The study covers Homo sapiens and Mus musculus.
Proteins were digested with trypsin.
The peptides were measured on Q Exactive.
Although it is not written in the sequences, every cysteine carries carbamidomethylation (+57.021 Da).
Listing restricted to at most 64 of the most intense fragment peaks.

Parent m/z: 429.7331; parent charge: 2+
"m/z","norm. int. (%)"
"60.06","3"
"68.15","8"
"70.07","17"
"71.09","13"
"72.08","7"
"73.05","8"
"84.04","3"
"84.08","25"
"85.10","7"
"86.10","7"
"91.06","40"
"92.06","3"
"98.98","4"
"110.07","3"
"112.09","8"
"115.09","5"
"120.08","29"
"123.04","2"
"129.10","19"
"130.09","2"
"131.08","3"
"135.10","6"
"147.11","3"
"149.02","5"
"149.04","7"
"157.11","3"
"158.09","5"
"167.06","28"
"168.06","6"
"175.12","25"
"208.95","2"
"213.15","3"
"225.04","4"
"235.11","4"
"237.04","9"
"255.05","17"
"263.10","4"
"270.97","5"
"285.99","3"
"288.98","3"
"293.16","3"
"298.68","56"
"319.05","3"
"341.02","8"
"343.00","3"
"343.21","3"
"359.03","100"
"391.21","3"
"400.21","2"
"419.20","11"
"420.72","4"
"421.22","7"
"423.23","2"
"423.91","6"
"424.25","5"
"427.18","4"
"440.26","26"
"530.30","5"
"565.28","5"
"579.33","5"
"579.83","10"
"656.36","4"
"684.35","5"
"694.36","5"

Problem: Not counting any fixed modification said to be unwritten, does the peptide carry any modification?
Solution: Negative.

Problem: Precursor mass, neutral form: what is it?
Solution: The calculation (m/z − 1.00728) × 2 returns 857.452 Da.

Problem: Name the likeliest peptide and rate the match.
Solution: FDRPPAR (90%)

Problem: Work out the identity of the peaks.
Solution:
m/z 175.12: y1 +R
m/z 343.21: y3 +PA
m/z 440.26: y4 +P
m/z 298.68: y5++ +R
m/z 263.10: b2 +FD
m/z 419.20: b3 +R
m/z 684.35: b6 +PPA
m/z 157.11: y1-H2O
m/z 158.09: y1-NH3
m/z 423.23: y4-NH3
m/z 579.33: y5-NH3
m/z 694.36: y6-NH3
m/z 235.11: a2
m/z 391.21: a3
m/z 656.36: a6
m/z 421.22: prec-NH3++
m/z 70.07: Imm-P
m/z 112.09: Imm-R-NH3
m/z 120.08: Imm-F

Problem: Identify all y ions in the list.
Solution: y1, y3, y4 and y5.

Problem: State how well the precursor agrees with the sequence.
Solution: Against the calculated m/z of 429.7327, the error is +1.0 ppm.

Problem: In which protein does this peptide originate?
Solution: Serine/arginine-rich splicing factor 7 (SRSF7, Q16629, Homo sapiens), residues 91 to 97; the same sequence is also encoded elsewhere (other genes: 1).